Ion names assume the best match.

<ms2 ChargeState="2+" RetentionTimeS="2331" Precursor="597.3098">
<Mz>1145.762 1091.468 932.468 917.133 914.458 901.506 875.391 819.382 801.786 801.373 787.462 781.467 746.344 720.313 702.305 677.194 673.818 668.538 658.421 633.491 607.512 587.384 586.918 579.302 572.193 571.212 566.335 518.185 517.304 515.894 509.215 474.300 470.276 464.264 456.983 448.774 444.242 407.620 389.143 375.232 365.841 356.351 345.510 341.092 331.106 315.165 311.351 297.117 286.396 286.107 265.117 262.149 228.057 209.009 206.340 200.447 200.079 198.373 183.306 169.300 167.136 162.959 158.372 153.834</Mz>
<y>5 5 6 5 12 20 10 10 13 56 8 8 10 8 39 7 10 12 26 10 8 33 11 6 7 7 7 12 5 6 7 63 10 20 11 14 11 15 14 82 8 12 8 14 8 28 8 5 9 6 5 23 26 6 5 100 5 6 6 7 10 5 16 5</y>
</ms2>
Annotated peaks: y2 262.149; y3 375.232; y4 474.300; y5 587.384; y6 658.421; y7 787.462; y8 901.506; b6 720.313; b7 819.382; b8 932.468; b3-H2O 389.143; b4-H2O 518.185; b6-H2O 702.305; b7-H2O 801.373; b8-H2O 914.458; a2 265.117
Ranked matches:
#1 EYNEALVLSR [99%]
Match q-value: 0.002 | Protein match: 30K protein 3 (H9B436) | Residues: 215-224 | Observed mass: 1192.605 Da | Residues whose order the peaks leave open: E1-Y2, S9-R10

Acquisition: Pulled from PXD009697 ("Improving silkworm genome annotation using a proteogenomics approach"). In terms of species, the sample is from Bombyx mori. Digestion was done with trypsin. The spectra were recorded on LTQ Orbitrap.